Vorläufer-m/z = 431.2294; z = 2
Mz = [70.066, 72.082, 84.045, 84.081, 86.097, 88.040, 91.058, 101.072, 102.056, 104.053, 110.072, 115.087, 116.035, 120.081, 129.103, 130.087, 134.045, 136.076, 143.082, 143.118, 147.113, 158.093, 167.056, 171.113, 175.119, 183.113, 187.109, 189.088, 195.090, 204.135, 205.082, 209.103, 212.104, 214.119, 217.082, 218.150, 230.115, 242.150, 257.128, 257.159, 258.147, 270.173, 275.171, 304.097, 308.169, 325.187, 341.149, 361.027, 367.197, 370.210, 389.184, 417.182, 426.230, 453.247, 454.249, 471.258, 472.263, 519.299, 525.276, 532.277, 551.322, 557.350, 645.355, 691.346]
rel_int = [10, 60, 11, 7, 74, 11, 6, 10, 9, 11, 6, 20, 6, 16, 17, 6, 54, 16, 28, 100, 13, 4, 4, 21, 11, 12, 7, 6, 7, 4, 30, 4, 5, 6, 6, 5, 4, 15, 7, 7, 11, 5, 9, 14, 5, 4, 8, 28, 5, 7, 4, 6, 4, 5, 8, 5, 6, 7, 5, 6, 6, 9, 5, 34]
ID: AVGDMLQK (highly likely, 95%)
Chemical formula: C36H64N10O12S
Theoretical neutral mass: 860.4426 Da
Explained intensity: 51%
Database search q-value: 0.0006
Protein: Dipeptidyl peptidase 3 (SMACR_04358, A0A8S9A2N1)
Protein positions: 683-690
Order not shown by the fragments: A1-V2, G3-D4, M5-L6
Explained peaks:
72.082 Imm-V
84.045 Imm-Q-NH3
84.081 Imm-K-NH3
86.097 Imm-L/I
88.040 Imm-D
101.072 Imm-Q
104.053 Imm-M
129.103 y1-H2O
130.087 y1-NH3
143.118 a2
147.113 y1
171.113 b2
242.150 internal LQ
258.147 y2-NH3
275.171 y2
304.097 internal GDM
417.182 internal GDML
519.299 y4
691.346 y6

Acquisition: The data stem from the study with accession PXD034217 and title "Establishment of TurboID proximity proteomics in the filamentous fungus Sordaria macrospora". Sample origin: Sordaria macrospora. Recorded for this sample: material: mycelium; medium: Sordaria Westergaard's medium with 50 nM biotin and 40 mg/L arginine; time: 4 days growth; treatment: biotin boost 10 µM, 30 min; extract: biotin affinity purification (Strep-Tactin). Proteins were cut into peptides with trypsin. The instrument in this experiment was Q Exactive HF. Where isotope peaks gave a fragment's charge, it was converted to its singly charged m/z.